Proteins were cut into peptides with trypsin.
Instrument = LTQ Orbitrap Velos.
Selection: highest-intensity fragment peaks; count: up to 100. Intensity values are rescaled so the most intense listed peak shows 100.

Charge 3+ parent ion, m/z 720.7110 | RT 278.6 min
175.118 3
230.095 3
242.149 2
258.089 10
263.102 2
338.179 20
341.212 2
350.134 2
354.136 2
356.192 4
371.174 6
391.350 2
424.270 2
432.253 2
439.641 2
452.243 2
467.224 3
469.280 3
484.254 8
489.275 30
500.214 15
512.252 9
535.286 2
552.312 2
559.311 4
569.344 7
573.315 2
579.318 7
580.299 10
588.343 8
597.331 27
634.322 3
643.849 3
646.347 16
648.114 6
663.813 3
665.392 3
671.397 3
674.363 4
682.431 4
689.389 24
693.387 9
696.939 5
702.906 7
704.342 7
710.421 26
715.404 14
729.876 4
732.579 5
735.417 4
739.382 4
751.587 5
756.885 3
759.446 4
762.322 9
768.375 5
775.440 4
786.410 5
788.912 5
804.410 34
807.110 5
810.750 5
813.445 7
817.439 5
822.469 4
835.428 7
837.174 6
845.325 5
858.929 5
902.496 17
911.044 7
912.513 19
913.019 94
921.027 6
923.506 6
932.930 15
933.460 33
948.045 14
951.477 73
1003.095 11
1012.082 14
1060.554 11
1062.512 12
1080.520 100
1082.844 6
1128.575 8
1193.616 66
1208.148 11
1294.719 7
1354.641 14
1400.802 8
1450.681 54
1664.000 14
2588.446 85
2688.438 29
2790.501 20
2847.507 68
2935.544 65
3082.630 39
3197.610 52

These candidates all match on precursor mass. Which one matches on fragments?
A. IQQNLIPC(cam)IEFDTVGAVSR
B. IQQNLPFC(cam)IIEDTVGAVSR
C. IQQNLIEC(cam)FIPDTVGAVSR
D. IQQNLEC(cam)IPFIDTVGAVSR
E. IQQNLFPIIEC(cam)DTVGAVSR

A (IQQNLIPC(cam)IEFDTVGAVSR). Matched b and y ions per candidate: 14 for A, 10 for B, 11 for C, 9 for D and 9 for E.

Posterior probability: 0.98
Explained peaks:
y1 175.118
y4 432.253
y5 489.275
y6 588.343
y7 689.389
y8 804.410
y9 951.477
y10 1080.520
y11 1193.616
y13 1450.681
b2 242.149
b4 484.254
b5 597.331
b6 710.421
y7-H2O 671.397
y8-H2O 786.410
y9-H2O 933.460
y10-H2O 1062.512
b4-NH3 467.224
b5-H2O 579.318
b5-NH3 580.299
b6-NH3 693.387
QNL internal 356.192
IPC(cam) internal 371.174
PC(cam)IE internal 500.214